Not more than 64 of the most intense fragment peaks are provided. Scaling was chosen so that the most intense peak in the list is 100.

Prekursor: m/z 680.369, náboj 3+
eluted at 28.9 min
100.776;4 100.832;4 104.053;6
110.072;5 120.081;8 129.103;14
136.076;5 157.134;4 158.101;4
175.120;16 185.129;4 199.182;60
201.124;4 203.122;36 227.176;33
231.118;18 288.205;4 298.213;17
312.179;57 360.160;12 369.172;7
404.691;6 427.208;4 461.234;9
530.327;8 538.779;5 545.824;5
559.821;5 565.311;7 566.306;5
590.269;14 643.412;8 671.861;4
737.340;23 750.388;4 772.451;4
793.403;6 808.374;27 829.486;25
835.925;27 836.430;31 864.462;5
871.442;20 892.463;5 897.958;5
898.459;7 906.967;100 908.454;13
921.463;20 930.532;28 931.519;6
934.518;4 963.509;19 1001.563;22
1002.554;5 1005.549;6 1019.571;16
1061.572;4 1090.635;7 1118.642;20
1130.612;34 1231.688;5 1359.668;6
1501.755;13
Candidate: LLAAPRPGGEGVLAFYDHR (prob. 0.99)
Modifications: none
Molecular formula: C93H143N27O25
Monoisotopic mass: 2038.0748 Da
From protein: 4-amino-4-deoxychorismate lyase (C3Y92_13555, A0A4P6HLW6)
Protein positions: 14-32
Measured neutral mass: 2038.085 Da
Peak labels: y17++ 906.97, a2 199.18, y2 312.18, b2 227.18, y15++ iso1 836.43, y6 808.37, y15++ 835.93, y5 737.34, b11-H2O 1001.56, y16++ 871.44, b12 1118.64, y7 921.46, y18++ 963.51, b3 298.21, y1 175.12, b11 1019.57, y4 590.27, y7++ 461.23, immonium F 120.08, a12 1090.64, y17-NH3++ 898.46, y5++ 369.17, y6++ 404.69, y17-H2O++ 897.96, b17++ 864.46, b12++ 559.82, immonium Y 136.08, immonium H 110.07, int(LA) 185.13, int(LA-CO) 157.13, y3 427.21

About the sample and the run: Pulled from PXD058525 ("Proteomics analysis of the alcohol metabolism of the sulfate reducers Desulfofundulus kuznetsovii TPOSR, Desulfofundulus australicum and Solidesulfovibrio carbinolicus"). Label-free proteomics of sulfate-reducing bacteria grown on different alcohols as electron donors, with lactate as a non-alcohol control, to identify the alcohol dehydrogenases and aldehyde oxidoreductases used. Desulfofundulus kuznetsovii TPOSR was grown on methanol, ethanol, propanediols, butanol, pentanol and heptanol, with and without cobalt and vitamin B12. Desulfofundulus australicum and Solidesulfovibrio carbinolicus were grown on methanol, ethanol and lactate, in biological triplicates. Proteolytic enzyme: trypsin. Mass spectrometer: Orbitrap Exploris 480. Fragmentation method: HCD.